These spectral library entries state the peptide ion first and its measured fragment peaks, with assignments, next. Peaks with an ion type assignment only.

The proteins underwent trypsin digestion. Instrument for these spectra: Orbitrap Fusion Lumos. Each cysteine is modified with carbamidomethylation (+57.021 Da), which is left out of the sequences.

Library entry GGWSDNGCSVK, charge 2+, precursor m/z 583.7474
mz:115.050 int:18 ion:b2
mz:129.102 int:47 ion:y1-H2O
mz:130.086 int:54 ion:y1-NH3
mz:147.112 int:103 ion:y1
mz:159.091 int:999 ion:immonium W
mz:216.113 int:32 ion:internal-GW-CO
mz:244.108 int:58 ion:internal-GW
mz:246.181 int:34 ion:y2
mz:274.119 int:17 ion:internal-WS
mz:283.118 int:37 ion:b3-H2O
mz:301.128 int:103 ion:b3
mz:333.212 int:94 ion:y3
mz:388.161 int:17 ion:b4
mz:493.244 int:53 ion:y4
mz:550.263 int:117 ion:y5
mz:647.281 int:21 ion:y6-NH3
mz:664.306 int:235 ion:y6
mz:762.311 int:26 ion:y7-NH3
mz:779.334 int:305 ion:y7
mz:848.357 int:57 ion:y8-H2O
mz:849.345 int:50 ion:y8-NH3
mz:866.365 int:926 ion:y8
mz:1035.424 int:68 ion:y9-NH3
How sure: 99%

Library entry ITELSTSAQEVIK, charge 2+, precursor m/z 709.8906
mz:102.055 int:58 ion:immonium E
mz:130.086 int:49 ion:y1-NH3
mz:147.113 int:101 ion:y1
mz:187.144 int:304 ion:a2
mz:197.128 int:559 ion:b2-H2O
mz:203.102 int:104 ion:internal-TE-CO
mz:213.087 int:73 ion:internal-TE-H2O
mz:215.139 int:380 ion:b2
mz:231.097 int:271 ion:internal-TE
mz:243.133 int:44 ion:internal-EL
mz:260.196 int:91 ion:y2
mz:326.170 int:622 ion:b3-H2O
mz:329.144 int:56 ion:internal-AQE
mz:344.181 int:313 ion:b3
mz:357.177 int:66 ion:internal-QEV
mz:359.265 int:93 ion:y3
mz:416.177 int:68 ion:internal-SAQE
mz:488.308 int:116 ion:y4
mz:687.403 int:203 ion:y6
mz:774.435 int:345 ion:y7
mz:875.482 int:424 ion:y8
mz:962.514 int:999 ion:y9
mz:1057.582 int:44 ion:y10-H2O
mz:1075.598 int:416 ion:y10
mz:1186.628 int:68 ion:y11-H2O
mz:1204.640 int:289 ion:y11
mz:1305.685 int:124 ion:y12
How sure: 99%

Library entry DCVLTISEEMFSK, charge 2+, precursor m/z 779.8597
mz:120.081 int:42 ion:immonium F
mz:129.102 int:44 ion:y1-H2O
mz:147.112 int:55 ion:y1
mz:215.138 int:51 ion:internal-LT
mz:217.081 int:54 ion:internal-SE
mz:234.144 int:155 ion:y2
mz:248.069 int:136 ion:a2
mz:260.107 int:37 ion:internal-CV
mz:276.064 int:999 ion:b2
mz:346.125 int:214 ion:internal-SEE
mz:375.132 int:434 ion:b3
mz:381.214 int:248 ion:y3
mz:477.164 int:96 ion:internal-SEEM
mz:488.216 int:57 ion:b4
mz:512.252 int:248 ion:y4
mz:571.251 int:108 ion:b5-H2O
mz:641.294 int:148 ion:y5
mz:770.339 int:106 ion:y6
mz:839.356 int:43 ion:y7-H2O
mz:857.368 int:535 ion:y7
mz:970.452 int:291 ion:y8
mz:1053.492 int:42 ion:y9-H2O
mz:1071.500 int:531 ion:y9
mz:1166.578 int:65 ion:y10-H2O
mz:1184.585 int:403 ion:y10
How sure: 99%